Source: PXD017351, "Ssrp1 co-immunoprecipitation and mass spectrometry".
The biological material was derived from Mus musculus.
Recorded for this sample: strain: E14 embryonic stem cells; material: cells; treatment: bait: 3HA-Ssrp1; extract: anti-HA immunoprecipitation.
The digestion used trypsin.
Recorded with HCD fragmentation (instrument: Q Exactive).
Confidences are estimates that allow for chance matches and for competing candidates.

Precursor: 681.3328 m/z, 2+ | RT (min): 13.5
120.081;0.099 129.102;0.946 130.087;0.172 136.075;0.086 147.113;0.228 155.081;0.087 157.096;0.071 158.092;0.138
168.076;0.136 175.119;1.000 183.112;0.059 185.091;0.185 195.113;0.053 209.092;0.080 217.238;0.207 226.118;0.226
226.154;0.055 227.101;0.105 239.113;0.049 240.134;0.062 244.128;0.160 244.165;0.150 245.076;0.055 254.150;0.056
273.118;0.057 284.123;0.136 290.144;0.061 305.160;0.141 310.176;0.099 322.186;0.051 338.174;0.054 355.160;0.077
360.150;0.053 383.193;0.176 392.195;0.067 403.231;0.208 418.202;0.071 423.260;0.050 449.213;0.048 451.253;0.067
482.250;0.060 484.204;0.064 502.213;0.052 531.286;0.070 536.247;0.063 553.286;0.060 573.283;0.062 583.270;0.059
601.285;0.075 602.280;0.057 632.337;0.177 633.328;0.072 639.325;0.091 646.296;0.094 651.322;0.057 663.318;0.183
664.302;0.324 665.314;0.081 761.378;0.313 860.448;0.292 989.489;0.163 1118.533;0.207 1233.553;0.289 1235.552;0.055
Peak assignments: 158.092 y1-NH3; 175.119 y1; 226.118 b2-H2O; 227.101 b2-NH3; 244.128 b2; 245.076 int DE; 273.118 y2-NH3; 290.144 y2; 355.160 b3-H2O; 418.202 y3; 484.204 b4-H2O; 502.213 b4; 531.286 y4; 573.283 a5; 583.270 b5-H2O; 601.285 b5; 632.337 y5; 761.378 y6; 860.448 y7; 989.489 y8; 1118.533 y9; 1233.553 y10
Peptide candidates:
1. KDEEVETLQDR	99%
Chemical formula: C55H92N16O24 | Calculated mass: 1360.6470 Da | Mass error: +2.9 ppm | Explained intensity: 42% | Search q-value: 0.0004 | Protein match: Centrosomal protein of 128 kDa (Cep128, Q8BI22) | Protein positions: 943-953 | Order taken from the database: none